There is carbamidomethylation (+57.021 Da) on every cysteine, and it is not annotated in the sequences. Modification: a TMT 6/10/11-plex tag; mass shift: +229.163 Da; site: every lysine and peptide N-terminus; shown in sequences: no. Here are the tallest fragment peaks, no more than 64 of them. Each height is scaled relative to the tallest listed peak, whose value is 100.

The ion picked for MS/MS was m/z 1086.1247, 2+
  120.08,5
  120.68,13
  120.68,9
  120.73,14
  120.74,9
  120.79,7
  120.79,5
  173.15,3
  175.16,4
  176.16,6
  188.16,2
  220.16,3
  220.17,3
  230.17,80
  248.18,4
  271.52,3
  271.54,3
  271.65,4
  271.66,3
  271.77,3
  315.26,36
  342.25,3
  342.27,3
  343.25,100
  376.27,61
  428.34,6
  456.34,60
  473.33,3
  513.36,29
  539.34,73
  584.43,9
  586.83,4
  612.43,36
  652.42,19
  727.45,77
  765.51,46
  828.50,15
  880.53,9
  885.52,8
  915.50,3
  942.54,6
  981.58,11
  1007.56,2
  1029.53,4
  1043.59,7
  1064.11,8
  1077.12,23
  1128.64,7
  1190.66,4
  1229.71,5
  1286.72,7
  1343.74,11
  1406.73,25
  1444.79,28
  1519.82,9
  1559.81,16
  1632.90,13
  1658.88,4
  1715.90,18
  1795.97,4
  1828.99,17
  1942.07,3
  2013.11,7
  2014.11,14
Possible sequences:
  IIGVDTGGTFTDLIYK (high)
PTMs: only the fixed ones | Chemical formula: C95[13C]8H165N19[15N]2O29 | Theoretical neutral mass: 2170.2291 Da | Precursor mass error: +2.6 ppm | Share of listed intensity explained: 85%
What each peak is: 376.27 y1 +K; 539.34 y2 +Y; 652.42 y3 +I; 765.51 y4 +L; 880.53 y5 +D; 981.58 y6 +T; 1128.64 y7 +F; 1229.71 y8 +T; 1286.72 y9 +G; 1343.74 y10 +G; 1444.79 y11 +T; 1559.81 y12 +D; 1658.88 y13 +V; 1715.90 y14 +G; 1828.99 y15 +I; 343.25 b1 +I; 456.34 b2 +I; 513.36 b3 +G; 612.43 b4 +V; 727.45 b5 +D; 828.50 b6 +T; 885.52 b7 +G; 942.54 b8 +G; 1043.59 b9 +T; 1190.66 b10 +F; 1406.73 b12 +TD; 1519.82 b13 +L; 1632.90 b14 +I; 1795.97 b15 +Y; 315.26 a1; 428.34 a2; 584.43 a4; 1077.12 p-H2O++; 120.08 Imm-F; 230.17 tag ion

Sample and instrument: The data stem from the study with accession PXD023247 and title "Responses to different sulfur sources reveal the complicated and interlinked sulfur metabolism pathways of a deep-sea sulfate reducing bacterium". Biological source: Oceanidesulfovibrio marinus. Digestion enzyme: trypsin. Spectra were recorded on Q Exactive Plus using HCD fragmentation.